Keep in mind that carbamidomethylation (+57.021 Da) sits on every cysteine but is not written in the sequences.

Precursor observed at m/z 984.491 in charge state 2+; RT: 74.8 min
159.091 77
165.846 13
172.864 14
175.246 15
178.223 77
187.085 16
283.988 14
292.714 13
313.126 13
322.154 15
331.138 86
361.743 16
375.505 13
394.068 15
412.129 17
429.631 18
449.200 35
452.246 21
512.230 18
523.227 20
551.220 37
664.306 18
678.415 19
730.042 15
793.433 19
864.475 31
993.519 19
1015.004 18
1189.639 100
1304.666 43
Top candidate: SGWYGLDPVEADLLTFGK
Certainty: very high
Competing matches: none
Modifications: none
Calculated monoisotopic mass: 1966.9676 Da
Bonds covered: 9 of 17
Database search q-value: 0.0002
Protein: Glutamate-1-semialdehyde 2,1-aminomutase (hemL, A0QR33)
Protein positions: 266-283
Measured neutral mass: 1966.967 Da
Stretches of unproven order: S1-W3, Y4-G5, P8-V9, T15-K18
Peak assignments:
y11+ 1189.64
b3+ 331.14
W immonium 159.09
y12+ 1304.67
b5+ 551.22
internal-YGLD 449.20
y8+ 864.48
y4+ 452.25
a5+ 523.23
y6+ 678.42
y9+ 993.52
y7+ 793.43
b6+ 664.31
internal-PVEAD 512.23
b3-H2O+ 313.13

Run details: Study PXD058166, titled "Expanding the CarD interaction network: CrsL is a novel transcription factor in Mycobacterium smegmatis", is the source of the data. Sample organism: Mycolicibacterium smegmatis. The sample: material: cells; genotype: CarD-FLAG; treatment: anhydrotetracycline induction; dose: 1 ng/mL anhydrotetracycline; time: stationary phase (24 h); medium: Middlebrook 7H9 with 0.2% glycerol and 0.05% Tween 80; extract: anti-FLAG immunoprecipitation eluate. The proteins underwent trypsin digestion. Acquired on Orbitrap Fusion Lumos with HCD.